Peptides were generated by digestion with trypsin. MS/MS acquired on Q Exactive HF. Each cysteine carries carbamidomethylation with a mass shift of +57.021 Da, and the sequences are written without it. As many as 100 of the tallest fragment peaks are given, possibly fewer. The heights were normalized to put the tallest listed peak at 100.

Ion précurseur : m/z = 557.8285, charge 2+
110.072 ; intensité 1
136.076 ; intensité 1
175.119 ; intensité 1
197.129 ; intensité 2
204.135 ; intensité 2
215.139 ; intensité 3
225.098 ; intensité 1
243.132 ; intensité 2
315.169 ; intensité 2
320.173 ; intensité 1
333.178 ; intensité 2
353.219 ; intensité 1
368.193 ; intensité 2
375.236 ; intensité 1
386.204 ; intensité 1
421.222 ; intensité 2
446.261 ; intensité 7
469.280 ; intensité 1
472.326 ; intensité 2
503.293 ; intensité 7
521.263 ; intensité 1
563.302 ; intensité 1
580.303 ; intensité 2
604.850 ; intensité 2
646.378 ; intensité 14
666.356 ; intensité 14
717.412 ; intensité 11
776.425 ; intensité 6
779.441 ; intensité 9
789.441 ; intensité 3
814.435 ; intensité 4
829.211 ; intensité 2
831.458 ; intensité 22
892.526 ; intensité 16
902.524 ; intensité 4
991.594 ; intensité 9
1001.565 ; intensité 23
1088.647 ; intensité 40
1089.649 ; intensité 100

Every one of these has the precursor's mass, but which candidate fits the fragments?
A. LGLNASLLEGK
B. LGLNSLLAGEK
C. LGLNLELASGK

A - LGLNASLLEGK. Tally of matched b and y ions: 8 for A, 4 for B and 4 for C.

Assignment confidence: 99%
Peak identities: y2 204.14; y3-H2O 315.17; y3 333.18; int(LNAS) 386.20; y4 446.26; b5 469.28; y6 646.38; y7 717.41; y8-NH3 814.44; y8 831.46; y10 1001.57
Probably mixed in: LEISHPVILYQTVR/3 at m/z 556.66, with y1 175.12; b2 243.13; y3 375.24; y4 503.29; y5 666.36; y6 779.44; y7 892.53; y8 991.59; y9 1088.65